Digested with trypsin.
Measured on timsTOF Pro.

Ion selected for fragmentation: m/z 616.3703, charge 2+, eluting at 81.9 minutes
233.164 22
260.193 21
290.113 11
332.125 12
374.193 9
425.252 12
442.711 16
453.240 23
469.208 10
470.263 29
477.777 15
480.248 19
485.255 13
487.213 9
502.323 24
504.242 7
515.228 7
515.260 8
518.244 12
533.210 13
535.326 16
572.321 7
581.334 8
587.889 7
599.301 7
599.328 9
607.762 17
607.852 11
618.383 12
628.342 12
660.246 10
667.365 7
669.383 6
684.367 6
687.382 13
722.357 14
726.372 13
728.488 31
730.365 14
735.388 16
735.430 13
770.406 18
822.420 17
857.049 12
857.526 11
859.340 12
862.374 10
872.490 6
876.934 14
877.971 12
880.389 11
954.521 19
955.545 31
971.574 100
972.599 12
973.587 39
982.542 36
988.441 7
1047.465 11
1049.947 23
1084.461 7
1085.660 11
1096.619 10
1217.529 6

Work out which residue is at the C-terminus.
K, lysine.

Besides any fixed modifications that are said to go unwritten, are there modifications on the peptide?
No modifications to list.

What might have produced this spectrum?
FINELIELLK
Confidence: high, 99%

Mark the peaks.
mz,ion
971.574,y8
728.488,y6
502.323,y4
233.164,a2
260.193,y2
954.521,b8-H2O
477.777,y8-NH3++
485.255,internal ELIE
607.852,precursor-NH3++
857.526,y7
487.213,b4-NH3
504.242,b4